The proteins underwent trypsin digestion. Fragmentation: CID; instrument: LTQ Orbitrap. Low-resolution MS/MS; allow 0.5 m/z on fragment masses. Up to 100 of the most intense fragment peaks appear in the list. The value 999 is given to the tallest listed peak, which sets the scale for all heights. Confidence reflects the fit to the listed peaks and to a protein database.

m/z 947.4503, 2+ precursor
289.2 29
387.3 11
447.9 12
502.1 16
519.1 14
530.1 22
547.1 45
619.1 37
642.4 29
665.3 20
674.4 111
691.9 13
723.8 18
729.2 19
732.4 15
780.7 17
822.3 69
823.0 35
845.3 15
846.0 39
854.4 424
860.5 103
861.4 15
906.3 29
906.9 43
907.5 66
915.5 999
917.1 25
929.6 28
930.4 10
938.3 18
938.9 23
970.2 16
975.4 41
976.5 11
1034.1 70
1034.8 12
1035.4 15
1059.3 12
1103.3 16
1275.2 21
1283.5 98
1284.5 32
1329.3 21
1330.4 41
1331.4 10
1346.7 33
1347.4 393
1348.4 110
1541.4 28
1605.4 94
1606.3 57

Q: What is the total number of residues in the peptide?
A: 17 residues long.

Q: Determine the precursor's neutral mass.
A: First m/z − 1.00728, then × 2: 1892.886 Da.

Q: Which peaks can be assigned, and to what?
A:
289.2 → y2 +NR
619.1 → y5 +TND
732.4 → y6 +I
860.5 → y8 +GA
975.4 → y9 +D
1347.4 → y12 +PM(ox)K
674.4 → y12^2+
854.4 → y15^2+ +FNV
547.1 → b5
1605.4 → b15
1329.3 → y12-H2O
1330.4 → y12-NH3
530.1 → b5-NH3
861.4 → y8 M+1
976.5 → y9 M+1
1331.4 → y12-NH3 M+1
1348.4 → y12 M+1
1606.3 → b15 M+1

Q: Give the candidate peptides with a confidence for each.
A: ADFNVPM(ox)KDGAITNDNR [99%]

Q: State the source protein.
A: Phosphoglycerate kinase (pgk, A0A2T5IN96), residues 20 to 36.

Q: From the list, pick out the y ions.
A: y2, y5, y6, y8, y9, y12 and y15.

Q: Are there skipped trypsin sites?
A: 1, C-terminal to K8.